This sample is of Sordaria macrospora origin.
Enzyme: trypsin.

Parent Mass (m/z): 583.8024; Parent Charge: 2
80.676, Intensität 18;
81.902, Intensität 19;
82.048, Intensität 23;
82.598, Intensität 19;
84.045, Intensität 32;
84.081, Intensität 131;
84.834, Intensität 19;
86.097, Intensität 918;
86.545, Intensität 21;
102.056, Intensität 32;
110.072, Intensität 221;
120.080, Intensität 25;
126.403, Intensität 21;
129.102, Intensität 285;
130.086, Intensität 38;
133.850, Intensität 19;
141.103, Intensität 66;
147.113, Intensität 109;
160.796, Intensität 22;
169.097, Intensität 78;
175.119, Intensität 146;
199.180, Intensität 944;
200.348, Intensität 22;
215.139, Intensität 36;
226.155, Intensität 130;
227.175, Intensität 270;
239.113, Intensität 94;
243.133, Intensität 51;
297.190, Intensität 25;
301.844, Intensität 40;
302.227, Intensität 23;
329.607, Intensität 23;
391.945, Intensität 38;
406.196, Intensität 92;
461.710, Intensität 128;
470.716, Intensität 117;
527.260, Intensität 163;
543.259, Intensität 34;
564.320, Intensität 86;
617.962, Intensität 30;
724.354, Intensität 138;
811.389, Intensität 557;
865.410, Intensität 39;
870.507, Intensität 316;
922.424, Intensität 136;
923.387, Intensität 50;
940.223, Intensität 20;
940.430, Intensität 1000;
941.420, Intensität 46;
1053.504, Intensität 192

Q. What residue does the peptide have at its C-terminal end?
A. Arginine (R).

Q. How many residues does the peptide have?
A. Residue count: 9.

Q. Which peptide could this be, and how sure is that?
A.
  IIESC[Carbamidomethyl]FNKR 99%

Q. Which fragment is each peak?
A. 940.430: y7 | 199.180: a2 | 86.097: L/I immonium | 811.389: y6 | 227.175: b2 | 1053.504: y8 | 527.260: y8(2+) | 175.119: y1 | 724.354: y5 | 922.424: y7-H2O | 84.081: K-NH3 immonium | 461.710: y7-H2O(2+) | 470.716: y7(2+) | 406.196: y6(2+) | 564.320: y4 | 243.133: int(IE) | 923.387: y7-NH3 | 215.139: int(IE-CO) | 84.045: E-H2O immonium | 102.056: E immonium | 120.080: F immonium

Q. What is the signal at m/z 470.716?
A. The signal at m/z 470.716 corresponds to y7(2+), namely the last 7 residues (ESCFNKR), charge 2+.

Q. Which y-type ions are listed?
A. y1, y4, y5, y6, y7 and y8.

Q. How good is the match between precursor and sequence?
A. The theoretical value, m/z 583.8030, yields a relative error of -1.0 ppm.